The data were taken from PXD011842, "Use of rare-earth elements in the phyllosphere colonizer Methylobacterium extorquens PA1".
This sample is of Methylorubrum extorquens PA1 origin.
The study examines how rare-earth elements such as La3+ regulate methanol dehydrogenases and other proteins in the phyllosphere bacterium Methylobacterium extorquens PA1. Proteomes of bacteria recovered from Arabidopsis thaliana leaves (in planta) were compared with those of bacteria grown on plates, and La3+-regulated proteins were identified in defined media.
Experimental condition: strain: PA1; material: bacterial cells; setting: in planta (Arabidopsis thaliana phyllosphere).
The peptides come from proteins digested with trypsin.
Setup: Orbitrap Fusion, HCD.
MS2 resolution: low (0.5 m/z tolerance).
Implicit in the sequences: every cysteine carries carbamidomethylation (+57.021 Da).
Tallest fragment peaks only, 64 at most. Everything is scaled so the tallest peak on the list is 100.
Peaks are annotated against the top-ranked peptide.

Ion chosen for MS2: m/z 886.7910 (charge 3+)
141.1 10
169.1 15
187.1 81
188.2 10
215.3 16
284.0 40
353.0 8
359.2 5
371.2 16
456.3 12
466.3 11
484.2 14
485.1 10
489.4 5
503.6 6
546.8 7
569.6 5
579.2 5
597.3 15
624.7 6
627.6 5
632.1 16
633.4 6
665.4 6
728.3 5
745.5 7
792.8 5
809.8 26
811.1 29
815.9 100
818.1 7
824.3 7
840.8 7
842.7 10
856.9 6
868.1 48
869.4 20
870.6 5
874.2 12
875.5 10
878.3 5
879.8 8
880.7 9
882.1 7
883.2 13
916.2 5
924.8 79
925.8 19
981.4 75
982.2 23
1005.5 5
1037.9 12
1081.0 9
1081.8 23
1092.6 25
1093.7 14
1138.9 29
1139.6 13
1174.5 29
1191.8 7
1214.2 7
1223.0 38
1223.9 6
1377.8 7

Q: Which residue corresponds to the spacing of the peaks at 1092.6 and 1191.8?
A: The gap comes to 99.2. The residue that fits is valine (V), residue mass 99.1.

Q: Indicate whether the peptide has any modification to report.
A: None.

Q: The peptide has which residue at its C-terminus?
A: Arginine (R)

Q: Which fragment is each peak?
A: y3 +LAR (359.2), y6 +EKE (745.5), y8 +ME (1005.5), y8^2 (503.6), y9 +S (1092.6), y9^2 (546.8), y10 +V (1191.8), y11^2 +A (632.1), y12 +D (1377.8), y15^2 +DLE (868.1), y15^3 (579.2), y17^2 +IL (981.4), y18^2 +L (1037.9), y19^2 +S (1081.0), y20^2 +D (1138.9), y22^2 +PA (1223.0), y22^3 (815.9), b2 +TL (215.3), a2 (187.1), y16^2 or b9 (924.8), y21^2 or y10-NH3 (1174.5), y9 13C (1093.7)

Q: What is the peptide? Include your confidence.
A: TLPADSLILDLEDAVSMEEKELAR
Match confidence: 0.99

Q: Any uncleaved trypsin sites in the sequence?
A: 1 skipped, after K20.

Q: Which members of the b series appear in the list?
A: b2.

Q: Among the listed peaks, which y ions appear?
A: y3, y6, y8, y9, y10, y11, y12, y15, y17, y18, y19, y20 and y22.

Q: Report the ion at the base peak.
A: m/z 815.9 corresponds to y22^3, i.e. the last 22 residues (PADSLILDLEDAVSMEEKELAR), charge 3+.